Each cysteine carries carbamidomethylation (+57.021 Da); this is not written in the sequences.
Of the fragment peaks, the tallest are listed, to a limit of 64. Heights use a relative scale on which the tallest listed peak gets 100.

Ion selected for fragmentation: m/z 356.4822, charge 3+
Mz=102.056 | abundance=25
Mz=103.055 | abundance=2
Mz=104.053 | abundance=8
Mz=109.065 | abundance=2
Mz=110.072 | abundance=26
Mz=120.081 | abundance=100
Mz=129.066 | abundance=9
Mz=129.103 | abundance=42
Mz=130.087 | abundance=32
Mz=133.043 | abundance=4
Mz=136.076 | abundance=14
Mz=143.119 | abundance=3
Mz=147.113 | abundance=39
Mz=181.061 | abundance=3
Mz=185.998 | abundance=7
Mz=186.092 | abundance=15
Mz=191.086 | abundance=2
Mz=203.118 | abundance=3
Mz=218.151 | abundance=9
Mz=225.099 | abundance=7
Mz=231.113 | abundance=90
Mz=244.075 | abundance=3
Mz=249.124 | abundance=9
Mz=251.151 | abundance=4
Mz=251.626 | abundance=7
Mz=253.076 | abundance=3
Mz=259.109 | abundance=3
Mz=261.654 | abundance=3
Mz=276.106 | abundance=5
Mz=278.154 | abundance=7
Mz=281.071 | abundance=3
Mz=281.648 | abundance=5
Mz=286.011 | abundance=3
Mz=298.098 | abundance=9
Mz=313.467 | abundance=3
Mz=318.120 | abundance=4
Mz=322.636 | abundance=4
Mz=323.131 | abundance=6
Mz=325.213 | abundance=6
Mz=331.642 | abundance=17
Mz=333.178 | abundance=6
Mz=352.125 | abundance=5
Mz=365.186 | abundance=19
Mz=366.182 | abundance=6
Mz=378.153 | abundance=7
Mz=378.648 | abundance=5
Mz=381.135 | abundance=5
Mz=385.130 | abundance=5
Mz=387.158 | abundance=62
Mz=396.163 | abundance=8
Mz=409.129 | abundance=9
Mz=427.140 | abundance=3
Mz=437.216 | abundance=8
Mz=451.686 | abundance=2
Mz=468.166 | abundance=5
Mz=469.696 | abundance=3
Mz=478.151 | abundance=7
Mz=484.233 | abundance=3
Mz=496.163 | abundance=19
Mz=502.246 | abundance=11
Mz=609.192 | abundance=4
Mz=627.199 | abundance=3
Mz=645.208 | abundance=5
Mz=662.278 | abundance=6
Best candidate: EFECHSMK (firm, 99%)
Modifications: only the fixed ones
Monoisotopic mass: 1066.4212 Da
Intensity explained: 63%
Protein's organism: Homo sapiens
Measured neutral mass: 1066.425 Da
Order not shown by the fragments: none
What each peak is: imm. F = 120.081, y6-18^2 = 387.158, y1-18 = 129.103, y1 = 147.113, y1-17 = 130.087, imm. H = 110.072, a1 = 102.056, y3 = 365.186, y5^2 = 331.642, y4 = 502.246, a2 = 249.124, internal CH = 298.098, internal ECH-18 = 409.129, y6^2 = 396.163, imm. M = 104.053, internal HS = 225.099, y4^2 = 251.626, y2 = 278.154, y5-17^2 = 323.131, y5 = 662.278, internal CHS = 385.130, imm. C(cam) = 133.043, y5-18^2 = 322.636, y7^3 = 313.467, b2-18 = 259.109, y7^2 = 469.696, y4-18 = 484.233, internal ECH = 427.140

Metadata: The biological material was derived from Homo sapiens. Experimental condition: material: colorectal tissue, microdissected cells (FFPE); clinical group: adenoma. Proteins were digested with trypsin. The spectra were recorded with HCD fragmentation.